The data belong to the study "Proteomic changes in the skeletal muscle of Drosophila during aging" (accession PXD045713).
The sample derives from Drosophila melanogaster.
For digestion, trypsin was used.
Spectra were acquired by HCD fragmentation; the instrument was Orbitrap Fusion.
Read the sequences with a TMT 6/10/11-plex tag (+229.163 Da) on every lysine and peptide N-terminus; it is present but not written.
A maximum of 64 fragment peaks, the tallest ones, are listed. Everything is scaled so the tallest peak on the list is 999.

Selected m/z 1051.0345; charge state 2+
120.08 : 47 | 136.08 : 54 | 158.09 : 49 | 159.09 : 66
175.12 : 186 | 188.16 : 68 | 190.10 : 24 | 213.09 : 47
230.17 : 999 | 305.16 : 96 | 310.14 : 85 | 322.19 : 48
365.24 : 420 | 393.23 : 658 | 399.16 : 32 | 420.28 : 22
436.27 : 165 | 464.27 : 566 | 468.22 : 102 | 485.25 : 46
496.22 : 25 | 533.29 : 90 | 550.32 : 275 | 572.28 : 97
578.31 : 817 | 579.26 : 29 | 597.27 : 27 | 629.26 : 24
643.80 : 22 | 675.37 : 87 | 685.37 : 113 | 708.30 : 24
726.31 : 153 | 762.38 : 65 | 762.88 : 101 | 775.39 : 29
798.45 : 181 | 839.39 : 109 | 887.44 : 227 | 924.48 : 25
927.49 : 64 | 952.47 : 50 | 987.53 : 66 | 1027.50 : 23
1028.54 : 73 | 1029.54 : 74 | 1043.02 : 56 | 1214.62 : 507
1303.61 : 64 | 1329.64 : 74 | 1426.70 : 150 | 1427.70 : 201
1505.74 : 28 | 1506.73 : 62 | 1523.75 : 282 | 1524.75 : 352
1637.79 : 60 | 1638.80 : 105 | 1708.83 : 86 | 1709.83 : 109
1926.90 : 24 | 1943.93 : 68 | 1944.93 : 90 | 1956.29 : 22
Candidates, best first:
1. YANPPDWTEILSYFR | 0.99
PTMs: only the fixed ones; Formula: C97[13C]4H142N21[15N]O27; Calculated mass: 2100.0519 Da; Matched intensity: 91%; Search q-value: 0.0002; From protein: Protein Pixie (pix, Q9VSS1); Residues: 142-156; Neutral mass: 2100.054 Da; Order not fixed by the main ion series: none
Peak labels: 175.12: y1, 322.19: y2, 485.25: y3, 572.28: y4, 685.37: y5, 798.45: y6, 927.49: y7, 1028.54: y8, 1214.62: y9, 1329.64: y10, 1426.70: y11, 1523.75: y12, 762.38: y12^2, 1637.79: y13, 1708.83: y14, 393.23: b1, 464.27: b2, 578.31: b3, 675.37: b4, 887.44: b6, 1303.61: b9, 158.09: y1-NH3, 305.16: y2-NH3, 468.22: y3-NH3, 1505.74: y12-H2O, 1506.73: y12-NH3, 365.24: a1, 436.27: a2, 550.32: a3, 213.09: internal-PD, 310.14: internal-PPD, 399.16: internal-PDW, 496.22: internal-PPDW, 597.27: internal-PPDWT, 629.26: internal-PDWTE, 726.31: internal-PPDWTE, 120.08: immonium F, 136.08: immonium Y, 159.09: immonium W, 230.17: intact tag, 762.88: y12^2 13C, 1029.54: y8 13C, 1427.70: y11 13C, 1524.75: y12 13C, 1638.80: y13 13C, 1709.83: y14 13C